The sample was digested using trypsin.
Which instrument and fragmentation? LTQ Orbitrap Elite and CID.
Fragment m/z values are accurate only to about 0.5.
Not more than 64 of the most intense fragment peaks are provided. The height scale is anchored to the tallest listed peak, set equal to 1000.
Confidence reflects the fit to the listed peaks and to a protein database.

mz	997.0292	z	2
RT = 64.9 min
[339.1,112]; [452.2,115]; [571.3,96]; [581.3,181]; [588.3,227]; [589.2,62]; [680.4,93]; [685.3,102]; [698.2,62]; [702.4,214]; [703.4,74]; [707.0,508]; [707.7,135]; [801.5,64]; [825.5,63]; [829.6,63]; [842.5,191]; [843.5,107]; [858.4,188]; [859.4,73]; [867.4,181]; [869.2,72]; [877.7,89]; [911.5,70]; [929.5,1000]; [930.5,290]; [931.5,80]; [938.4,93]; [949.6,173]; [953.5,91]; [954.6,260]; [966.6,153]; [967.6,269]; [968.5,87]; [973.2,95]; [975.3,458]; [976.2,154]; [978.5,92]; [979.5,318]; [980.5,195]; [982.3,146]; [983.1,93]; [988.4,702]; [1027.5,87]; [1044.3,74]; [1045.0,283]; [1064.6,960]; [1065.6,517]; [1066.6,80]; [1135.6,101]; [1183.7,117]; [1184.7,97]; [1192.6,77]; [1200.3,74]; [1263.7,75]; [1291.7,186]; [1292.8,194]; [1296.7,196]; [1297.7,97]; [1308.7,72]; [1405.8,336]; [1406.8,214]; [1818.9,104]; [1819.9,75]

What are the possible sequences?
[-17.0265]-QQVLEVLRDAGVNPTSQR [99%]

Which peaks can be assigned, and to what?
339.1,b3
452.2,b4
571.3,y5-NH3
581.3,b5
588.3,y5
589.2,y5 isotope
680.4,b6
685.3,y6-NH3
702.4,y6
703.4,y6 isotope
707.0,y13^2
801.5,y7
858.4,y8
859.4,y8 isotope
877.7,y16^2
911.5,y9-H2O
929.5,y9
930.5,y9 isotope
949.6,b8
988.4,precursor-H2O^2
1027.5,y10-NH3
1064.6,b9
1065.6,b9 isotope
1135.6,b10
1192.6,b11
1263.7,a12
1291.7,b12
1296.7,y12-NH3
1297.7,y12-NH3 isotope
1405.8,b13
1406.8,b13 isotope
1818.9,b17
1819.9,b17 isotope

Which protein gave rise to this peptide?
Ferric uptake regulation protein (fur, B7SV10), residues 9 to 26.